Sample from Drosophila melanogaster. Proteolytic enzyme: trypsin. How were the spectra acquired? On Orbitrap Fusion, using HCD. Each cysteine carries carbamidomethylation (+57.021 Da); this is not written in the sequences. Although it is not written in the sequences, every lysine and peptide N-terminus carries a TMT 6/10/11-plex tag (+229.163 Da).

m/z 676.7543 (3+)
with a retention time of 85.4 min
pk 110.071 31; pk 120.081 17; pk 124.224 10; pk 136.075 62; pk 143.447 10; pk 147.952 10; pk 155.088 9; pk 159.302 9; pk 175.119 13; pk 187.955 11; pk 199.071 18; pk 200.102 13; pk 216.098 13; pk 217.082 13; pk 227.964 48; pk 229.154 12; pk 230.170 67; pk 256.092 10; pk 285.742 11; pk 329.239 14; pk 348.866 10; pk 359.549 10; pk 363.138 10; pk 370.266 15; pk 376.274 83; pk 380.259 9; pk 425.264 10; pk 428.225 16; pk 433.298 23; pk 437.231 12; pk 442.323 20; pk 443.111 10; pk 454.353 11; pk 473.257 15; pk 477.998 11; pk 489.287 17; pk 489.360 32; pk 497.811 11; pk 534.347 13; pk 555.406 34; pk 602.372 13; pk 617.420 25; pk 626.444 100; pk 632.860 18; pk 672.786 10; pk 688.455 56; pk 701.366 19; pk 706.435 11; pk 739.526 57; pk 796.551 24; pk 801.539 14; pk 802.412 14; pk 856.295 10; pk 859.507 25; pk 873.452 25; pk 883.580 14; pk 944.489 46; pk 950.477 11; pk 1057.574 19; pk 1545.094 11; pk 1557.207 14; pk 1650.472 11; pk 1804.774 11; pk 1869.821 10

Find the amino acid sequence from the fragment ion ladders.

Precursor (3+) at m/z 676.7543: neutral mass 2027.241 Da.

y ladder (C-terminus first), start = water + proton (19.018):
y1 376.274: +357.256 = K(+229.16)
y2 489.360: +113.086 = L/I
y3 617.420: +128.060 = Q
y4 688.455: +71.035 = A
y5 801.539: +113.084 = L/I
End of the y ladder to MH+: 1226.71 = a gap, left open

b series, read from the N-terminus, beginning at a proton (1.007):
b1 329.239: +328.232 = V with the terminal +229.16
b2 442.323: +113.084 = L/I
b3 555.406: +113.083 = L/I
b4 626.444: +71.038 = A
b5 739.526: +113.082 = L/I
b6 796.551: +57.025 = G
b7 883.580: +87.029 = S

Across the two ladders, b 883.580 to the complement of y 801.539: 344.14 = a gap, left open

Reading, N- to C-terminus: VLLALGS<344.14>LAQLK (unresolved stretches are given as masses). Each L may be isoleucine.

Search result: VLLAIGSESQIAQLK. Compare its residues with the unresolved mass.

- ESQ: calculated 344.133, observed 344.14
The peptide's calculated mass is 2027.240 Da.

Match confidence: very high, 99%
Assignments: 376.274: y1 | 489.360: y2 | 617.420: y3 | 688.455: y4 | 801.539: y5 | 329.239: b1 | 442.323: b2 | 555.406: b3 | 626.444: b4 | 739.526: b5 | 796.551: b6 | 883.580: b7 | 230.170: intact tag